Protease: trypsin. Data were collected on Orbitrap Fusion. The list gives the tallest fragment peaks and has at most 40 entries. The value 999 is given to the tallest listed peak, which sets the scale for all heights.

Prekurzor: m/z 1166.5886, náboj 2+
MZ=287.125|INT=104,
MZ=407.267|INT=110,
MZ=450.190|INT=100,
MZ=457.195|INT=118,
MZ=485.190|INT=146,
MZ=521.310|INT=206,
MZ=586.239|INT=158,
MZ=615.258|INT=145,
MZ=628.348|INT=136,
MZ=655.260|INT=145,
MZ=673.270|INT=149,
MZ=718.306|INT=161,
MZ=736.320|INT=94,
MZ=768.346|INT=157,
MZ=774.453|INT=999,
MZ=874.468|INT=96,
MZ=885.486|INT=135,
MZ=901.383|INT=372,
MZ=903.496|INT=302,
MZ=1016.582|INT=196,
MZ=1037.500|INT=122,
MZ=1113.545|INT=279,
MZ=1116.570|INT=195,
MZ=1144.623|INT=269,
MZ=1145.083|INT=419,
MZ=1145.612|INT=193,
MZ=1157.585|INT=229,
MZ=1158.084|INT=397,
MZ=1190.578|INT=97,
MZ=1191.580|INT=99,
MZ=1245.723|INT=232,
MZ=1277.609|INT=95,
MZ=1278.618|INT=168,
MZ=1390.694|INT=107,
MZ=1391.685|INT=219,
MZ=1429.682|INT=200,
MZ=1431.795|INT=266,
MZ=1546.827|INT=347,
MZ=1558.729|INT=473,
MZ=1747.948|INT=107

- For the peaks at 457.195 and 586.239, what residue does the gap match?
  The gap amounts to 129.044; the matching residue is glutamate (E) at residue mass 129.043.

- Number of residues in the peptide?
  It has 20 residues.

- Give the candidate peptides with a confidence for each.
  TPEEESIDWTKIEPGVNFLK
Probability: 99%

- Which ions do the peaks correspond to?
  y3 407.267
b4 457.195
PEEE internal 485.190
y4 521.310
b5 586.239
PGVNFL internal 628.348
b6-H2O 655.260
b6 673.270
b7-H2O 768.346
y7 774.453
y8-H2O 885.486
b8 901.383
y8 903.496
y9 1016.582
parent-H2O++ 1157.585
parent-NH3++ 1158.084
y11 1245.723
b12 1429.682
y12 1431.795
y13 1546.827
b13 1558.729

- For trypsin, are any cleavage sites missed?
  No cut occurred after K11, so the count is 1.

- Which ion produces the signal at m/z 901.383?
  m/z 901.383: b8, the first 8 residues (TPEEESID), charge 1+.

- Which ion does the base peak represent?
  The m/z 774.453 peak is y7, meaning the last 7 residues (PGVNFLK), charge 1+.